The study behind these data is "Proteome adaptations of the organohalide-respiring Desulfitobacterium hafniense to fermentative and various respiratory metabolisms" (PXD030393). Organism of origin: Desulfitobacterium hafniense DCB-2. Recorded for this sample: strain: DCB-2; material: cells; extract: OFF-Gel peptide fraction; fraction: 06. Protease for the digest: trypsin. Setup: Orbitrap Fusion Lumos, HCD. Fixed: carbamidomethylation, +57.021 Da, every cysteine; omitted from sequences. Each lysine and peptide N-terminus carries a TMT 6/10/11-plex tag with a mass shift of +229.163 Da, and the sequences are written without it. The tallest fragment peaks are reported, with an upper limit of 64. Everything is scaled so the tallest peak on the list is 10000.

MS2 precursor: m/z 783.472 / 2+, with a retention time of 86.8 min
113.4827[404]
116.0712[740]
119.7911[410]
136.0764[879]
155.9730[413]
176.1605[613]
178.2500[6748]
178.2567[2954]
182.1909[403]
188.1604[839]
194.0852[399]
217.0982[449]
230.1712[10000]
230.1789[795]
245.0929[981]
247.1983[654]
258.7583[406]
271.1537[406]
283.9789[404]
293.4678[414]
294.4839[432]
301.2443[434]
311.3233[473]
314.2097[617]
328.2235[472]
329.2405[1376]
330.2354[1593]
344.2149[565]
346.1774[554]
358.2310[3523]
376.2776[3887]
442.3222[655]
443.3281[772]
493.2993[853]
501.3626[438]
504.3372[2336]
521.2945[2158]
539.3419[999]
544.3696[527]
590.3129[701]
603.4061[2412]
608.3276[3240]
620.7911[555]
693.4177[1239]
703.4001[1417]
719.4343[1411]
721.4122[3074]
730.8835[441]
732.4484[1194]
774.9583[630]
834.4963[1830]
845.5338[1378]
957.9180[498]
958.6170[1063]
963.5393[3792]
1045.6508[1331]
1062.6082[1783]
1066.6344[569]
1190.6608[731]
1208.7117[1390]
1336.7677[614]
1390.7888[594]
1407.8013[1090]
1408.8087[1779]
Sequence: QYSLIEVQK
Posterior probability: 0.99
Modified residues: only the fixed ones | Chemical formula: C66[13C]8H122N14[15N]2O20 | Bond coverage: 8 of 8 | Protein: PEP-utilising protein mobile region (Dhaf_4241, B8FUH8) | Location: 437-445 | Taxon: Desulfitobacterium hafniense | Observed mass: 1564.929 Da
Fragment matches:
  230.1712 tag ion
  376.2776 y1
  963.5393 b6
  358.2310 b1
  608.3276 b3
  721.4122 b4
  603.4061 y3
  504.3372 y2
  521.2945 b2
  834.4963 b5
  1062.6082 b7
  330.2354 a1
  703.4001 b4-H2O
  1208.7117 y8
  845.5338 y5
  1045.6508 y7
  693.4177 a4
  732.4484 y4
  958.6170 y6
  136.0764 Y immonium
  493.2993 a2
  1190.6608 b8
  590.3129 b3-H2O
  774.9583 precursor-NH3^2
  314.2097 internal SLI